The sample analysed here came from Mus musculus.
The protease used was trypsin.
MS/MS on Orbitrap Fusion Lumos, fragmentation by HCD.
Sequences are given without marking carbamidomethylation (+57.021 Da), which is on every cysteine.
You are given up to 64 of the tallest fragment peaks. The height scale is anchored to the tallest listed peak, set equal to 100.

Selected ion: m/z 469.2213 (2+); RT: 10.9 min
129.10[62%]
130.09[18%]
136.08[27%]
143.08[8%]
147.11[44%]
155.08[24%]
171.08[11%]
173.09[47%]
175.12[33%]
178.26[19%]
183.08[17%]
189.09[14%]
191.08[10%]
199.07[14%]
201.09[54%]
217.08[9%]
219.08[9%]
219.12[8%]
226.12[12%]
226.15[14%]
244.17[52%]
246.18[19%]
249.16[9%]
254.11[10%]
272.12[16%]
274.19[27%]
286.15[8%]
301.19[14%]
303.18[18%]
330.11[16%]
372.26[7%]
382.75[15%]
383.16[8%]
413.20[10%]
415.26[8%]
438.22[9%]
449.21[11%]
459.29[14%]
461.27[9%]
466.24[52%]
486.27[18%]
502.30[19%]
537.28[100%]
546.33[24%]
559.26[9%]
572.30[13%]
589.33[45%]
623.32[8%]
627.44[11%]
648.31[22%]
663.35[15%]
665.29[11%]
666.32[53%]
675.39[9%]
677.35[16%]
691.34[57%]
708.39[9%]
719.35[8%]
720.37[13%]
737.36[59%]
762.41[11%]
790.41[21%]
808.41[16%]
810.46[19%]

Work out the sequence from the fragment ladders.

The precursor at m/z 469.2213 with charge 2+ has a neutral mass of 936.428 Da.

Beginning at water plus a proton (19.018), read the y ions from the C-terminus:
y1 175.12: +156.10 = R
y2 303.18: +128.06 = Q
y3 466.24: +163.06 = Y
y4 537.28: +71.04 = A
y5 666.32: +129.04 = E
y6 737.36: +71.04 = A
Step from the last y ion to MH+: 200.08 = a gap that fits A + E (order open)

b ions read from the N-terminal end; the starting point is a proton (1.007):
b2 201.09: +200.08 = a gap that fits A + E (order open)
b3 272.12: +71.03 = A

That gives {200.08}AEAYQR; these steps do not settle the rest.

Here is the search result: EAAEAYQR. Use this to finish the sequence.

EA accounts for the 200.08 gap (calc. 200.080).
Peptide mass: 936.430 Da (calculated).

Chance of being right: 0.99
Annotation: {"y4+": 537.28, "y6+": 737.36, "b2+": 201.09, "y5+": 666.32, "y3+": 466.24, "a2+": 173.09, "y1+": 175.12, "immonium Y": 136.08, "y5-H2O+": 648.31, "y2+": 303.18, "b2-H2O+": 183.08, "b3+": 272.12, "y3-NH3+": 449.21, "b3-H2O+": 254.11, "y2-NH3+": 286.15, "b4-H2O+": 383.16, "y6-H2O+": 719.35}